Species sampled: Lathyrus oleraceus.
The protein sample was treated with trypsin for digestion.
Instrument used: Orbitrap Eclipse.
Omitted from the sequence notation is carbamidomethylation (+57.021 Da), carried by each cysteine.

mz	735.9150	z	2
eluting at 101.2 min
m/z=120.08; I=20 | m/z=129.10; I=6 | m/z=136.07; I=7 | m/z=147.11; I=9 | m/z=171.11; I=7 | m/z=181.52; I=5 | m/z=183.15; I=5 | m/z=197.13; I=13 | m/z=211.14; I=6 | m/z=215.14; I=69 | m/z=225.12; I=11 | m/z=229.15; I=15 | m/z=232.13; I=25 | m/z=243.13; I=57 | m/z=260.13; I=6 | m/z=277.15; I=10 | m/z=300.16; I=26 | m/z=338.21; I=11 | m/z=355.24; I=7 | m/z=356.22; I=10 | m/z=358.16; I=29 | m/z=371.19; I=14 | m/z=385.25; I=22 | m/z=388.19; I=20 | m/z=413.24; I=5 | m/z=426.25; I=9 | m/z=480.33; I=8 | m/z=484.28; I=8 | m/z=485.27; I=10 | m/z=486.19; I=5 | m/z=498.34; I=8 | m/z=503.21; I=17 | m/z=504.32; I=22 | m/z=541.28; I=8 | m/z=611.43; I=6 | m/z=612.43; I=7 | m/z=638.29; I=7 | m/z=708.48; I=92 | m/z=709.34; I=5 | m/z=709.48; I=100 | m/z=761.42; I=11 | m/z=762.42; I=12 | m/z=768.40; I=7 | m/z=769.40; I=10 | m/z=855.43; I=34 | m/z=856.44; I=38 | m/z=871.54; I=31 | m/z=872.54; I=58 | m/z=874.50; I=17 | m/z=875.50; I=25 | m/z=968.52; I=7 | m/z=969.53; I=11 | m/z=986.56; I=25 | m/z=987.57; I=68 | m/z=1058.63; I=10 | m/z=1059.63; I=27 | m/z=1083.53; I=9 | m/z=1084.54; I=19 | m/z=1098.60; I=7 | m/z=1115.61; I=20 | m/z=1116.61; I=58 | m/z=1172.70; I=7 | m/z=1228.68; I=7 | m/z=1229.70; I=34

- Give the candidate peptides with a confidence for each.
  ELLEDYPLLRPL
How sure: high

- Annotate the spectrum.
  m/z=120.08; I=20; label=none | m/z=129.10; I=6; label=none | m/z=136.07; I=7; label=imm. Y | m/z=147.11; I=9; label=none | m/z=171.11; I=7; label=none | m/z=181.52; I=5; label=none | m/z=183.15; I=5; label=none | m/z=197.13; I=13; label=none | m/z=211.14; I=6; label=y2-H2O | m/z=215.14; I=69; label=a2 | m/z=225.12; I=11; label=b2-H2O | m/z=229.15; I=15; label=y2 | m/z=232.13; I=25; label=none | m/z=243.13; I=57; label=b2 | m/z=260.13; I=6; label=none | m/z=277.15; I=10; label=none | m/z=300.16; I=26; label=none | m/z=338.21; I=11; label=b3-H2O | m/z=355.24; I=7; label=none | m/z=356.22; I=10; label=b3 | m/z=358.16; I=29; label=LED internal | m/z=371.19; I=14; label=none | m/z=385.25; I=22; label=y3 | m/z=388.19; I=20; label=none | m/z=413.24; I=5; label=none | m/z=426.25; I=9; label=none | m/z=480.33; I=8; label=y4-H2O | m/z=484.28; I=8; label=none | m/z=485.27; I=10; label=y8-NH3++ | m/z=486.19; I=5; label=none | m/z=498.34; I=8; label=y4 | m/z=503.21; I=17; label=none | m/z=504.32; I=22; label=none | m/z=541.28; I=8; label=none | m/z=611.43; I=6; label=y5 | m/z=612.43; I=7; label=none | m/z=638.29; I=7; label=none | m/z=708.48; I=92; label=y6 | m/z=709.34; I=5; label=none | m/z=709.48; I=100; label=none | m/z=761.42; I=11; label=none | m/z=762.42; I=12; label=none | m/z=768.40; I=7; label=none | m/z=769.40; I=10; label=none | m/z=855.43; I=34; label=none | m/z=856.44; I=38; label=none | m/z=871.54; I=31; label=y7 | m/z=872.54; I=58; label=none | m/z=874.50; I=17; label=none | m/z=875.50; I=25; label=none | m/z=968.52; I=7; label=none | m/z=969.53; I=11; label=none | m/z=986.56; I=25; label=y8 | m/z=987.57; I=68; label=none | m/z=1058.63; I=10; label=none | m/z=1059.63; I=27; label=none | m/z=1083.53; I=9; label=none | m/z=1084.54; I=19; label=none | m/z=1098.60; I=7; label=none | m/z=1115.61; I=20; label=y9 | m/z=1116.61; I=58; label=none | m/z=1172.70; I=7; label=none | m/z=1228.68; I=7; label=y10 | m/z=1229.70; I=34; label=none